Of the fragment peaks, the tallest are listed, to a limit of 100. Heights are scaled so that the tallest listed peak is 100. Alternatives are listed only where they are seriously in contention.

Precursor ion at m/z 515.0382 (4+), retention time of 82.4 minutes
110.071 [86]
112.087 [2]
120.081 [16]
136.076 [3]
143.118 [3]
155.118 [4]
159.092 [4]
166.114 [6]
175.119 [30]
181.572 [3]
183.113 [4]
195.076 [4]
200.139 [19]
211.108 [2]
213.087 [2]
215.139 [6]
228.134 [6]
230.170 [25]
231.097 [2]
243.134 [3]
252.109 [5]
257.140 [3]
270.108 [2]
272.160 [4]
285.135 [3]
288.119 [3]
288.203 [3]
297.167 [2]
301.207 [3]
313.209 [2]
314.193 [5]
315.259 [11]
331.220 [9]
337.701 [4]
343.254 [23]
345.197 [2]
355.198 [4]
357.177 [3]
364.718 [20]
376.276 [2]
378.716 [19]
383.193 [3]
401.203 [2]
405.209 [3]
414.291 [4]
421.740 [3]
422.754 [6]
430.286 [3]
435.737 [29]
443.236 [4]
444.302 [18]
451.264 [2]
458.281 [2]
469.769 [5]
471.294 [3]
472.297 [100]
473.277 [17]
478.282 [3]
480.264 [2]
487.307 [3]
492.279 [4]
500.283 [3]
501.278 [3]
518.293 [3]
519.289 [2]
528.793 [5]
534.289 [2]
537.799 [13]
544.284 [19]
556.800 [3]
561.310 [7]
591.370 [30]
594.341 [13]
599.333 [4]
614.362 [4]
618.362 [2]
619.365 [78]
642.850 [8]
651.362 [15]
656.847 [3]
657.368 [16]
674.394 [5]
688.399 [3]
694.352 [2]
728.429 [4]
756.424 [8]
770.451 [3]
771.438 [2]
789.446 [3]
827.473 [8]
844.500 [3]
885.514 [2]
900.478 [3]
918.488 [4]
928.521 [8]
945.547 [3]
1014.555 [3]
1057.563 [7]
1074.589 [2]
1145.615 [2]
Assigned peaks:
175.119,y1
331.220,y2
166.114,y2²⁺
561.310,y4
674.394,y5
337.701,y5²⁺
844.500,y7
422.754,y7²⁺
945.547,y8
473.277,y8²⁺
1074.589,y9
537.799,y9²⁺
594.341,y10²⁺
651.362,y11²⁺
480.264,y12³⁺
343.254,b1
472.297,b2
619.365,b3
756.424,b4
378.716,b4²⁺
435.737,b5²⁺
492.279,b6²⁺
556.800,b7²⁺
313.209,y2-H2O
314.193,y2-NH3
443.236,y3-NH3
544.284,y4-NH3
657.368,y5-NH3
770.451,y6-NH3
827.473,y7-NH3
928.521,y8-NH3
1057.563,y9-NH3
528.793,y9-H2O²⁺
642.850,y11-NH3²⁺
315.259,a1
444.302,a2
591.370,a3
728.429,a4
200.139,NI-CO internal
213.087,ET-H2O internal
215.139,IT internal
228.134,NI internal
231.097,ET internal
243.134,IE internal
252.109,HN internal
257.140,FH-CO internal
270.108,ETG-H2O internal
272.160,TGI internal
285.135,FH internal
288.119,ETG internal
357.177,NIE internal
401.203,IETG internal
500.283,ITER internal
110.071,Imm-H
112.087,Imm-R-NH3
120.081,Imm-F
230.170,cleaved tag
Best candidate: [TMT6plex]-LEFHNIETGIITERR
ID confidence: 0.99
Runners-up: none close
Mods: a TMT 6/10/11-plex tag on the N-terminus; Elemental formula: C88[13C]4H150N25[15N]O27; Theoretical neutral mass: 2056.1268 Da; Precursor error: -1.5 ppm; Cleavages seen: 12 of 14; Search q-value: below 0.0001; Protein: Neurexin-1 (Nrxn1, Q9CS84); Location: 849-863; Species: Mus musculus; Residues whose order the peaks leave open: G9-I10, T12-E13

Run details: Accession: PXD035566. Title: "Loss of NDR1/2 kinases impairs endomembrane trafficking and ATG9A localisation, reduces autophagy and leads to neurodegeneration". Source species: Mus musculus. Sample details: strain: C57BL/6J background; material: hippocampus; time: postnatal day 20; extract: total proteome (phospho-enrichment flow-through), high-pH reversed-phase fraction; tmt mix: 5 control and 5 Ndr1/2 double knockout hippocampi; fraction: high-pH fraction 4. Cleaved with trypsin. Data were collected with HCD fragmentation on Orbitrap Eclipse.